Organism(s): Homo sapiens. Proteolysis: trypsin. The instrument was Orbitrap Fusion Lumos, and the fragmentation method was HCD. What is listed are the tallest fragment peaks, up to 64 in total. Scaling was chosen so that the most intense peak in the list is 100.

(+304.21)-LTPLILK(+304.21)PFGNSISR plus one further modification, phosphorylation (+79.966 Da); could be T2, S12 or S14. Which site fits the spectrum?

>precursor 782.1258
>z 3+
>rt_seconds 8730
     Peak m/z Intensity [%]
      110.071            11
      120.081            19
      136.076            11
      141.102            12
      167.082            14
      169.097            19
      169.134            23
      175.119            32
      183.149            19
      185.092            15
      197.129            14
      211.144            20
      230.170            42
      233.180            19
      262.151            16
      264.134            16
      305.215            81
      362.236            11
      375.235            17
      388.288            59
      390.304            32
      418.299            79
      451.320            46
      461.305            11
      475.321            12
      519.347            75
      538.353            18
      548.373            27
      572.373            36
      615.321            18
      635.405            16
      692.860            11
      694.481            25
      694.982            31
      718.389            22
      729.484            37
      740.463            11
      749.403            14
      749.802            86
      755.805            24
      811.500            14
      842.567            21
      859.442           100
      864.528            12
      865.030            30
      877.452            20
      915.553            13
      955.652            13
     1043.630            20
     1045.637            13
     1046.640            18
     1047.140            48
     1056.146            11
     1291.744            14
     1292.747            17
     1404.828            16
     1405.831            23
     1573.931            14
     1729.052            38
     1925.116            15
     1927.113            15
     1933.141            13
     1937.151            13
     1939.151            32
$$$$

The site of modification is S12; the peptide is (+304.21)-LTPLILK(+304.21)PFGNS(+79.97)ISR. The signal assigned to y2 at 262.151 and y3 at 375.235 is compatible with S12 and not with S14. For b2 at 519.347, b7^2 at 694.481 and b4 at 729.484, S12 gives a match and placement on T2 gives none.

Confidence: secure, 99%
Assignments: y8-H3PO4 (859.442); intact tag (305.215); b1 (418.299); b2 (519.347); b4 (729.484); y1 (175.119); a1 (390.304); b7^2 M+1 (694.982); b7^2 (694.481); y10-H3PO4 M+1 (1405.831); b5 (842.567); imm. F (120.081); y6-H3PO4 (615.321); y9-H3PO4 M+1 (1292.747); y3 (375.235); y10-H3PO4 (1404.828); y2 (262.151); y9-H3PO4 (1291.744); b6 (955.652); y13-H3PO4^2 (864.528)